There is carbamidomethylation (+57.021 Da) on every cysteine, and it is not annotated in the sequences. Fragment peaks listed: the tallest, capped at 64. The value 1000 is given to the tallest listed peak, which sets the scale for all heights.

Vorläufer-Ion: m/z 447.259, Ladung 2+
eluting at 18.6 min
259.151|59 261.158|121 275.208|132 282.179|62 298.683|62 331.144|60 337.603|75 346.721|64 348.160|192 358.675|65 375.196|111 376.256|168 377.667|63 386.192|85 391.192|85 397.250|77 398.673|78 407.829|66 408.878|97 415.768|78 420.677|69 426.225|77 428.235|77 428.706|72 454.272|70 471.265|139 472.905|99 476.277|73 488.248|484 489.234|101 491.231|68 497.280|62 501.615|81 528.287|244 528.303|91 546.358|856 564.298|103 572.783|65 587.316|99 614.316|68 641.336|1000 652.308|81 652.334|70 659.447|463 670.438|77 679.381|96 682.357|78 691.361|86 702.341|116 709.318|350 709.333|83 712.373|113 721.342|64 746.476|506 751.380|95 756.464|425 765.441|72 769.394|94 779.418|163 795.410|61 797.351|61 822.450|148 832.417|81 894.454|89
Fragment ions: {"y2+": 275.208, "y3+": 376.256, "y5+": 546.358, "y6+": 659.447, "y7+": 746.476, "b3+": 348.160}
Candidate: M(+15.99)SIVATKK
Estimated probability: 0.95
Modified residues: oxidation on M1 | Chemical formula: C38H72N10O12S | Measured neutral mass: 892.503 Da | Order not shown by the fragments: V4-A5

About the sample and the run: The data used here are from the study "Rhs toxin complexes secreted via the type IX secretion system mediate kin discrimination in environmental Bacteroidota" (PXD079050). The sample was sourced from Chryseobacterium nematophagum. Conditions of this sample: material: culture supernatant (secreted proteins); genotype: wild type; time: overnight culture; extract: TCA precipitation. Enzyme: trypsin. MS/MS acquired on timsTOF HT.